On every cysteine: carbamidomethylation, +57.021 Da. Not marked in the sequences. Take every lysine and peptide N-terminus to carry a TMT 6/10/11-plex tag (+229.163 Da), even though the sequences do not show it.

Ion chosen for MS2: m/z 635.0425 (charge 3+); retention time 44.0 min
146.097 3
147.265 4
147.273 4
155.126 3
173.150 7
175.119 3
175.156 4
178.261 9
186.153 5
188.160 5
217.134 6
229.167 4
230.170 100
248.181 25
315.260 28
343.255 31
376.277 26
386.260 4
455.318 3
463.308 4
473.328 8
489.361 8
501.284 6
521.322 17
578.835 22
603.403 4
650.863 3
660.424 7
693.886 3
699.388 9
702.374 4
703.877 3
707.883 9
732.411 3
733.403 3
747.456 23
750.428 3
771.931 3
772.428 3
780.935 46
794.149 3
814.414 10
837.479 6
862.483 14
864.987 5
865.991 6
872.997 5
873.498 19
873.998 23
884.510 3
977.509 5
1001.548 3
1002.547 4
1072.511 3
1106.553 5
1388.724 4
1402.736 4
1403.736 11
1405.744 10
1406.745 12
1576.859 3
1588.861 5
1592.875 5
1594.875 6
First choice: LPKEDDSGNLK
Posterior probability: 0.99
Other possibilities: none found
Modified residues: only the fixed ones
Calculated monoisotopic mass: 1902.1031 Da
Explained intensity: 59%
Backbone bonds with an ion: 10 of 10
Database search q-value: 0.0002
Measured neutral mass: 1902.106 Da
Order not shown by the fragments: none
Labelled peaks:
- cleaved tag, 230.17
- a1, 315.26
- b1, 343.26
- y1, 376.28
- internal PK, 455.32
- y2, 489.36
- b5²⁺, 521.32
- b6²⁺, 578.84
- y3, 603.40
- b8²⁺, 650.86
- y4, 660.42
- internal PKED, 699.39
- b9²⁺, 707.88
- y9²⁺, 732.41
- y5, 747.46
- y10-H2O²⁺, 771.93
- y10-NH3²⁺, 772.43
- y10²⁺, 780.94
- internal PKEDD, 814.41
- y6, 862.48
- y7, 977.51
- y8, 1106.55

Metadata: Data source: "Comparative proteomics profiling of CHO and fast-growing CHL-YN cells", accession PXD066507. The origin of the sample is Cricetulus griseus. Recorded for this sample: tmt channels: CHO-K1-IgG cells, CHL-YN-IgG cells, lung tissue (triplicates); fraction: 12. Enzyme used for proteolysis: trypsin. MS instrument: Orbitrap Fusion Lumos | fragmentation: HCD.